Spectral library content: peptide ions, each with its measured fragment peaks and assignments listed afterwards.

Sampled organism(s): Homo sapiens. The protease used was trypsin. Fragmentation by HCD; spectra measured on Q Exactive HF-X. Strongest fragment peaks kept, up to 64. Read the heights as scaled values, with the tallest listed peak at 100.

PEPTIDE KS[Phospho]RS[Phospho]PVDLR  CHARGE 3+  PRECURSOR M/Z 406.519
{203.614, 3},
{209.571, 3},
{212.127, 15},
{226.130, 4},
{247.118, 8},
{252.603, 6},
{253.165, 2},
{254.125, 2},
{261.115, 13} b(4)-H3PO4(2+),
{271.177, 5} y(2)-NH3,
{288.203, 100} y(2),
{294.223, 2},
{295.152, 3},
{300.179, 16} y(5)(2+),
{300.261, 2},
{305.195, 2},
{312.156, 3} int(PVD),
{323.147, 7},
{327.946, 2},
{328.945, 2},
{329.526, 2},
{335.195, 2},
{335.529, 5},
{336.665, 2},
{341.201, 15},
{345.180, 5},
{347.205, 8},
{358.184, 2},
{359.182, 2},
{362.179, 2},
{367.702, 4},
{368.187, 6},
{373.860, 20} prec-H3PO4(3+),
{376.705, 3},
{393.128, 4},
{403.230, 18} y(3),
{408.176, 3},
{412.741, 3} y(7)-H3PO4(2+),
{416.691, 6} b(7)-H3PO4(2+),
{421.123, 6},
{423.247, 9},
{446.246, 3},
{447.251, 7},
{452.246, 2},
{456.257, 4},
{461.250, 19},
{462.244, 2},
{470.253, 10},
{496.242, 8} y(8)-H3PO4(2+),
{502.300, 7} y(4),
{510.237, 20},
{521.228, 2} b(4)-H3PO4,
{537.276, 2},
{589.252, 2},
{599.351, 29} y(5),
{606.296, 7},
{616.291, 2},
{617.255, 2},
{624.310, 2},
{634.294, 14},
{652.307, 5},
{668.376, 4} y(6)-H3PO4,
{704.281, 6},
{732.272, 13}
ID confidence: 0.99

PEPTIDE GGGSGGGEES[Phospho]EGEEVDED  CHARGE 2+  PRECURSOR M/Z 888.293
{209.947, 4},
{211.107, 3},
{215.103, 10} int(VD),
{217.082, 26},
{225.097, 5},
{227.067, 7},
{245.077, 100} y(2)-H2O,
{259.096, 4},
{263.088, 10} y(2),
{300.082, 5},
{316.115, 6} int(GEE),
{326.135, 7} int(EVD-H2O),
{344.145, 8} int(EVD),
{355.132, 4} b(6)-H2O,
{360.104, 11} y(3)-H2O,
{378.115, 14} y(3),
{473.280, 3},
{477.182, 4} y(4),
{496.164, 3},
{514.177, 3},
{523.186, 3},
{541.199, 8} b(8)-H2O,
{559.215, 6} b(8),
{560.370, 3},
{592.204, 4},
{596.336, 3},
{601.215, 4},
{625.209, 3},
{643.222, 3},
{670.245, 7} b(9)-H2O,
{673.361, 3},
{688.247, 5} b(9),
{757.265, 4} b(10)-H3PO4,
{790.454, 38},
{802.861, 3},
{817.883, 3},
{830.388, 3},
{830.886, 6},
{839.397, 65},
{848.400, 14},
{857.309, 3},
{868.309, 6},
{879.368, 3},
{879.869, 4},
{886.319, 12} b(11)-H3PO4,
{925.316, 4},
{943.342, 7} b(12)-H3PO4,
{1036.346, 4},
{1054.365, 7},
{1072.381, 14} b(13)-H3PO4,
{1165.386, 4},
{1170.336, 5} b(13),
{1183.407, 11},
{1201.425, 22} b(14)-H3PO4,
{1203.418, 3},
{1223.543, 3},
{1264.459, 5},
{1265.442, 3},
{1281.366, 3} b(14)-H2O,
{1282.482, 9},
{1299.391, 5} b(14),
{1300.482, 12} b(15)-H3PO4,
{1397.501, 4},
{1415.504, 7} b(16)-H3PO4
ID confidence: 0.98